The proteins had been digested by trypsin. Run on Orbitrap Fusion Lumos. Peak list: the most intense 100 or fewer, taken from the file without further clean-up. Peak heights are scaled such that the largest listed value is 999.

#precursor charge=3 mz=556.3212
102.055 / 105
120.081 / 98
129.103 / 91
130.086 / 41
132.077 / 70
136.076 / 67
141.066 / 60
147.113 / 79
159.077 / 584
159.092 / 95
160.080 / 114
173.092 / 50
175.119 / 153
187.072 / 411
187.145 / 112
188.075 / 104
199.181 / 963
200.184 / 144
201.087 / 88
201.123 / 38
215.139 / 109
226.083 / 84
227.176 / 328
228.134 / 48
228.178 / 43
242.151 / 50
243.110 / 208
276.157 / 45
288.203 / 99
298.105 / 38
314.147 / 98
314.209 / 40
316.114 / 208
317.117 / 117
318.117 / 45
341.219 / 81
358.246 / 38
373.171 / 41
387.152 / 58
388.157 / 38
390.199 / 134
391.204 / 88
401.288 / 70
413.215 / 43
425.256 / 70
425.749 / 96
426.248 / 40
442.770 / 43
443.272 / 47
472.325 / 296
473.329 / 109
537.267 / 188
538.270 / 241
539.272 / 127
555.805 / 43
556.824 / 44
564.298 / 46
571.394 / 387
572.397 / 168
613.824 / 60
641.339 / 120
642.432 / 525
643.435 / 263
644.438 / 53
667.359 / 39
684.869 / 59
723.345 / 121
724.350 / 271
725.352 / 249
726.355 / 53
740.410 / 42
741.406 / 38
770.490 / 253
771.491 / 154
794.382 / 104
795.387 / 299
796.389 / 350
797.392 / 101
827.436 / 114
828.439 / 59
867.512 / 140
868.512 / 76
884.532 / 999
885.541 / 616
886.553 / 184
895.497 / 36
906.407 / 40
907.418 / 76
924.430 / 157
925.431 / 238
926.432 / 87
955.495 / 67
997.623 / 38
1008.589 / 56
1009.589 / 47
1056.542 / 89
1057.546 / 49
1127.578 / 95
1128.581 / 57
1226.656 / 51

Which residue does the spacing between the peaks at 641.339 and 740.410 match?
A residue mass of 99.068, that of valine (V), matches the observed gap of 99.071.

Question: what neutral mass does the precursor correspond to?
1665.942 Da; that is (m/z − 1.00728) times 3.

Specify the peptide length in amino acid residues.
Residue count: 15.

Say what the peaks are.
y1 +R at 175.12; y3 +LH at 425.26; y5 +SE at 641.34; y6 +V at 740.41; y7 +S at 827.44; y8 +Q at 955.50; y9 +T at 1056.54; y10 +A at 1127.58; y10²⁺ at 564.30; y11 +V at 1226.66; y11²⁺ at 613.82; b2 +LI at 227.18; a2 at 199.18; internal-TIV at 314.21; E immonium at 102.06; a2 13C at 200.18; b2 13C at 228.18; y7 13C at 828.44; y9 13C at 1057.55; y10 13C at 1128.58

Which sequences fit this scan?
LITIVATQSVSELHR
Reliability: strong
Probable co-eluting peptide: LINQAVAIIR (2+, m/z 555.85): y2 at 288.20; b3 at 341.22; y3 at 401.29; y4 at 472.33; y5 at 571.39; y6 at 642.43; y7 at 770.49; y8 at 884.53; y9 at 997.62